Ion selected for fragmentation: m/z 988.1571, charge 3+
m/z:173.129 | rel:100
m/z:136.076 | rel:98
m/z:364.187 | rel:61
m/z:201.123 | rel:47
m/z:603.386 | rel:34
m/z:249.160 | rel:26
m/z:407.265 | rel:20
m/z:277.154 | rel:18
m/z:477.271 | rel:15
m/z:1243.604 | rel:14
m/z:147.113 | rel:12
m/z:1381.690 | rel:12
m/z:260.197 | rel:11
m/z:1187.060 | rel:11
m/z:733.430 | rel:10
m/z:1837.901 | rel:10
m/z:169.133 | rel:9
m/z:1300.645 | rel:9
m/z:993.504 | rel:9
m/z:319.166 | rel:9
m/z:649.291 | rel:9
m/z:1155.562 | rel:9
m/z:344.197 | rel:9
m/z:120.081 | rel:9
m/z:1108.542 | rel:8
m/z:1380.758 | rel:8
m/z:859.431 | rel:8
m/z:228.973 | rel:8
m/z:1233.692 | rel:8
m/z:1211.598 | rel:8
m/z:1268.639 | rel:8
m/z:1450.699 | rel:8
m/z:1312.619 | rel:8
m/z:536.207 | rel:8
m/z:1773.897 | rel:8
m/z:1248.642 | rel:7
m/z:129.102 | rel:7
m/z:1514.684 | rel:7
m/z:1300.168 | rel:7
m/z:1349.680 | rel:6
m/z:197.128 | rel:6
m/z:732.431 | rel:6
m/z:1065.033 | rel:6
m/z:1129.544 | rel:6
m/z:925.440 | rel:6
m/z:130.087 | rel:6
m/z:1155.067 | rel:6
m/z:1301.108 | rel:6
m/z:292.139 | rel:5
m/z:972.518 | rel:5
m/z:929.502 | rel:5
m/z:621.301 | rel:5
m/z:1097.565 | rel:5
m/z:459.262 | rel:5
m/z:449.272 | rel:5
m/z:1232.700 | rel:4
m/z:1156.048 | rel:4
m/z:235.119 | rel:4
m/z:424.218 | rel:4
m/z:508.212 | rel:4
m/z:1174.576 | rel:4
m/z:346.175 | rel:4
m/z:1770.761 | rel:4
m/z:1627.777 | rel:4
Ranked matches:
1. SIYLVDEAPHPLLSDGFDNM[+15.9949]EPVFLK: 99%
Mods: oxidation on M20 | Molecular formula: C136H204N30O42S | Theoretical neutral mass: 2961.4470 Da | Precursor mass error: +0.8 ppm | Matched intensity: 72% | Backbone bonds with an ion: 14 of 25 | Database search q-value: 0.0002 | Observed mass: 2961.449 Da | Order not fixed by the main ion series: S1-I2, V5-H10, P11-L12, S14-D15, G16-F17, N19-M20, P22-V23
Peaks accounted for:
120.081: imm. F
129.102: y1-H2O
130.087: y1-NH3
136.076: imm. Y
147.113: y1
169.133: PV-CO internal
173.129: a2
197.128: PV internal
201.123: b2
235.119: PH internal
249.160: IY-CO internal
260.197: y2
277.154: IY internal
344.197: PVF internal
346.175: b3-H2O
364.187: b3
407.265: y3
459.262: b4-H2O
477.271: b4
603.386: y5
732.431: y6
993.504: y8
1108.542: y9
1211.598: y22-CH4SO^2
1243.604: y22^2
1312.619: y11
1514.684: y13
1627.777: y14
1773.897: y16-CH4SO
1837.901: y16

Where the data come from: The sample: organism: Metallosphaera javensis; material: whole cells; treatment: none (host monoculture). Cleavage enzyme: trypsin. Peptides were fragmented with HCD and the spectra were recorded on Orbitrap Exploris 480.